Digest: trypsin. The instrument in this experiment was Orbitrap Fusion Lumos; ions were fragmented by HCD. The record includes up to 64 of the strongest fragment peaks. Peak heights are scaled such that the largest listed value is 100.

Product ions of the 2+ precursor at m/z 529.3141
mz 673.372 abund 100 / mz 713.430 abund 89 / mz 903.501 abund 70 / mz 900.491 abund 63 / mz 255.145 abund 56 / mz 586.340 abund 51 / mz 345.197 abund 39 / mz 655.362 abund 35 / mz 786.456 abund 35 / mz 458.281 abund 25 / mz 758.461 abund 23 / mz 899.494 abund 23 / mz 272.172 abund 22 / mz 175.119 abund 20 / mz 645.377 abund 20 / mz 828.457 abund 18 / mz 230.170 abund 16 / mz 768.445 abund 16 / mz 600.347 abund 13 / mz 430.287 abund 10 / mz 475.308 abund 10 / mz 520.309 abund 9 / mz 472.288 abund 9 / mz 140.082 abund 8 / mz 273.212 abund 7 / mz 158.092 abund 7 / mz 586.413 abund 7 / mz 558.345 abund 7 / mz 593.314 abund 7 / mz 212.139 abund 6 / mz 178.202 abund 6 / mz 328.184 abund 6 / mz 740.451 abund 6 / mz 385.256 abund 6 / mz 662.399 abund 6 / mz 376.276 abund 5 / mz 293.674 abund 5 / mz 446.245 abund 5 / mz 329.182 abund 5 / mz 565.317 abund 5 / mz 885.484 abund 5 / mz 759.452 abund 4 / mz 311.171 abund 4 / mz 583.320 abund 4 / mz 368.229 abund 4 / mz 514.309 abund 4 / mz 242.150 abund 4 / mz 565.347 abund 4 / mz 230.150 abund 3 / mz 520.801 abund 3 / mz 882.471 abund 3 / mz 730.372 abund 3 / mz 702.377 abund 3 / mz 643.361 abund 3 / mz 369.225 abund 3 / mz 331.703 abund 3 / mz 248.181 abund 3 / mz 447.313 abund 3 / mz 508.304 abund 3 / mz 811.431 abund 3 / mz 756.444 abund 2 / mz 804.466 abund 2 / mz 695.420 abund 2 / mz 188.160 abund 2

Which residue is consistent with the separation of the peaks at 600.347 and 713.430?
That is a gap of 113.083, so it matches leucine or isoleucine (L/I) (residue mass 113.084).

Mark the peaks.
175.12,y1 +R
272.17,y2 +P
385.26,y3 +L
472.29,y4 +S
600.35,y5 +Q
713.43,y6 +I
345.20,b1 +(tmt)-D
458.28,b2 +I
586.34,b3 +Q
673.37,b4 +S
786.46,b5 +L
158.09,y1-NH3
255.15,y2-NH3
368.23,y3-NH3
583.32,y5-NH3
695.42,y6-H2O
655.36,b4-H2O
768.45,b5-H2O
430.29,a2
558.35,a3
645.38,a4
758.46,a5
520.31,precursor-H2O²⁺
520.80,precursor-NH3²⁺
242.15,internal IQ
311.17,internal IQS-H2O
329.18,internal IQS
230.17,whole tag

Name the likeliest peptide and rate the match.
{"(tmt)-DIQSLPR": "near certain"}